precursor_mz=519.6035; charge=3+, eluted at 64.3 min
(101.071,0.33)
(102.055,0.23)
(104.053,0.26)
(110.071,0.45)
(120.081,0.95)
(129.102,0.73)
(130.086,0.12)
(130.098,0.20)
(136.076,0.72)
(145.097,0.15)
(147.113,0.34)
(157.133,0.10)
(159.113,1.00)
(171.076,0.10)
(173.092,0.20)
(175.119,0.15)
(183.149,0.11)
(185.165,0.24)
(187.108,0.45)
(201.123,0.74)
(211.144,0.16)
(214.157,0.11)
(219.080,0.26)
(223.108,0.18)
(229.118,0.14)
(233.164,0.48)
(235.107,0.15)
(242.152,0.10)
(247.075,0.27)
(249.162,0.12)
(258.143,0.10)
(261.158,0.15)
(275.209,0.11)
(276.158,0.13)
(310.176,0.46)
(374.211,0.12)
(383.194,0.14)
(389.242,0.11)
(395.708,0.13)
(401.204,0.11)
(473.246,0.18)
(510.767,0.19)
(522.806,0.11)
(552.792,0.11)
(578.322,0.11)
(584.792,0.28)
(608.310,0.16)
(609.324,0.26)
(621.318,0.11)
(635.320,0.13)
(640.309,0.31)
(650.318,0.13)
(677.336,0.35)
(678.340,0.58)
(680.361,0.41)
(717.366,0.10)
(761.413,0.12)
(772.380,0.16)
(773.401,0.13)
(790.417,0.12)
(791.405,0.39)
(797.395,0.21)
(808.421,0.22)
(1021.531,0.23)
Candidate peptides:
  SVVSYGGVQAGYLEK - 0.99
Modified residues: none
Monoisotopic mass: 1555.7882 Da
Share of listed intensity explained: 38%
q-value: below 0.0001
Precursor neutral mass: 1555.789 Da
Residues the ladder does not order: S1-V2, V3-Y5, G11-Y12
Assigned peaks: 101.07 = imm. Q; 102.06 = imm. E; 129.10 = y1-H2O; 130.09 = y1-NH3; 136.08 = imm. Y; 147.11 = y1; 159.11 = a2; 187.11 = b2; 258.14 = y2-H2O; 276.16 = y2; 389.24 = y3; 395.71 = y7-H2O(2+); 609.32 = y5; 650.32 = b7; 677.34 = y13-NH3(2+); 680.36 = y6; 790.42 = y7-H2O; 808.42 = y7; 1021.53 = y10

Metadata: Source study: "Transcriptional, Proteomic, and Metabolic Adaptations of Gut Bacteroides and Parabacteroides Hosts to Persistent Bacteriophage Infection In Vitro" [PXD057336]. Protease for the digest: trypsin. Mass spectrometer: Orbitrap Exploris 480. Fragmentation method: HCD.